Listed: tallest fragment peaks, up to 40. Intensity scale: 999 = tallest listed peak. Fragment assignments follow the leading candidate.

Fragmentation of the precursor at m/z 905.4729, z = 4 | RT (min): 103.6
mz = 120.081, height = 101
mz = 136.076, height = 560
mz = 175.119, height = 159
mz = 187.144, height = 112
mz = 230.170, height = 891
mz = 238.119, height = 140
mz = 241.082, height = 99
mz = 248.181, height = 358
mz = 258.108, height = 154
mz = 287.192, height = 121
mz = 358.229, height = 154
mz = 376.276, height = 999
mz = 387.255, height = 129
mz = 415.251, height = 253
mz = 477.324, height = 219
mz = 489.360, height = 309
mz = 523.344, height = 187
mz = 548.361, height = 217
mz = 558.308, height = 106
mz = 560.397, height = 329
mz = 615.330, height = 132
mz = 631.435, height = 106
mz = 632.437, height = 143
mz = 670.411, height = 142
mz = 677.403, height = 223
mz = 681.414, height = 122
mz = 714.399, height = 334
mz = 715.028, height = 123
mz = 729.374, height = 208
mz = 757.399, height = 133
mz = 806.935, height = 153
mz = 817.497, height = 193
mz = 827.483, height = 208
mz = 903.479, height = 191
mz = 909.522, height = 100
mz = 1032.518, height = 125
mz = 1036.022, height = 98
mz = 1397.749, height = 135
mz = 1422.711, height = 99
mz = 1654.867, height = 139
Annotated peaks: 136.08 imm(Y), 230.17 tag ion, 258.11 internal QE, 358.23 b1, 376.28 y1, 489.36 y2, 558.31 b3, 560.40 y3, 615.33 b4, 631.44 y4, 714.40 b5, 817.50 y6, 827.48 b6, 1036.02 b17-NH3(2+)
Shortlist:
1. (tmt)-QAEGVLSSQEYVLSHTEM(ox)PGTLQAADAAIK(tmt): very likely
Calculated monoisotopic mass: 3617.8653 Da | Precursor error: -0.8 ppm | Explained intensity: 53% | Bonds covered: 10 of 29 | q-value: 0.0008 | Protein's organism: Mus musculus

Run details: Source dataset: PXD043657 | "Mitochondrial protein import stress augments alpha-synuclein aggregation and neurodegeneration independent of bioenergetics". The sample was obtained from Mus musculus. Sample details: material: spinal cord, Triton X-100 insoluble fraction; extract: 0.5% Triton X-100 insoluble fraction. enzyme=trypsin. For these measurements the instrument was Orbitrap Fusion Lumos.